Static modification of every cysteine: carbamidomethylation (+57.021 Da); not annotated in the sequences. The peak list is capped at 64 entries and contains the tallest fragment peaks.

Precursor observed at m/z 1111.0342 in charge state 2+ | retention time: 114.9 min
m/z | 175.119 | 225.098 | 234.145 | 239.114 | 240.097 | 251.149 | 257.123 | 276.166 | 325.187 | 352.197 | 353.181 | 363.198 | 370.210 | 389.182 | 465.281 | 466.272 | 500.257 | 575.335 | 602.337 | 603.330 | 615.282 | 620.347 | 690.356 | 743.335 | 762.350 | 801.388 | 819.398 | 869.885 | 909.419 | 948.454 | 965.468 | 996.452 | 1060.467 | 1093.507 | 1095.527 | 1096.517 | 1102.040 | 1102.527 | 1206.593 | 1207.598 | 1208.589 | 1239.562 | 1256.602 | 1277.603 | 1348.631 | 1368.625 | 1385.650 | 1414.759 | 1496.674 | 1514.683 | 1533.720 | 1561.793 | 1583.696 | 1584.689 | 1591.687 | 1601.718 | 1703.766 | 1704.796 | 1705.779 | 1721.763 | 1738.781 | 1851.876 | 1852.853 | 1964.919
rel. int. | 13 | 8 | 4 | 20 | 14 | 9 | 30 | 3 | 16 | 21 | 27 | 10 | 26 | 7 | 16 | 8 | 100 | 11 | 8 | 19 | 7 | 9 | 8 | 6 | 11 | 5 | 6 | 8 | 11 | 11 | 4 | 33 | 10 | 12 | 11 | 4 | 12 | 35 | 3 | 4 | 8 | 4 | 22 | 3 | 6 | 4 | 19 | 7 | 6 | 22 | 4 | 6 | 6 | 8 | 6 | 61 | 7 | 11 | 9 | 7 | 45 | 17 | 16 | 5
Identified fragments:
- 175.119: y1 +R
- 276.166: y2 +T
- 363.198: y3 +S
- 500.257: y4 +H
- 615.282: y5 +D
- 762.350: y6 +F
- 909.419: y7 +F
- 996.452: y8 +S
- 1256.602: y10 +FL
- 1385.650: y11 +E
- 1514.683: y12 +E
- 1601.718: y13 +S
- 1738.781: y14 +H
- 869.885: y14++
- 1851.876: y15 +L
- 257.123: b2 +QQ
- 370.210: b3 +I
- 620.347: b5 +LH
- 965.468: b8 +SEE
- 1368.625: y11-NH3
- 1496.674: y12-H2O
- 1583.696: y13-H2O
- 1584.689: y13-NH3
- 1721.763: y14-NH3
- 239.114: b2-H2O
- 240.097: b2-NH3
- 352.197: b3-H2O
- 353.181: b3-NH3
- 465.281: b4-H2O
- 602.337: b5-H2O
- 690.356: b6-NH3
- 819.398: b7-NH3
- 1207.598: b10-H2O
- 1208.589: b10-NH3
- 1704.796: b14-NH3
- 1102.527: prec-NH3++
- 225.098: int HS
- 251.149: int LH
Plausible peptides: {"QQILHSEEFLSFFDHSTR": "firm, 99%"}
Mods: none | Chemical formula: C100H145N27O31 | Theoretical neutral mass: 2220.0600 Da | Precursor error: -2.8 ppm | Bond coverage: 15 of 17 | From protein: Cytoplasmic dynein 1 intermediate chain 2 (DYNC1I2, Q13409) | Location: 214-231 | Protein's organism: Homo sapiens | Neutral mass: 2220.054 Da | Residues whose order the peaks leave open: F9-L10

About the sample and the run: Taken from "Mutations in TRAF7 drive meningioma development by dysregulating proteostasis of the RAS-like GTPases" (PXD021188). Species: Homo sapiens. The study asks how loss of the E3 ubiquitin ligase TRAF7, mutated in meningioma, rewires the proteome of primary meningeal cells. These shotgun proteome runs likely compare TRAF7 knockdown (shTRAF7) with GFP control knockdown (shGFP), in triplicate. Sample details: material: primary meningeal cells; extract: tryptic digest, total proteome. enzyme=trypsin. Instrument: Q Exactive HF.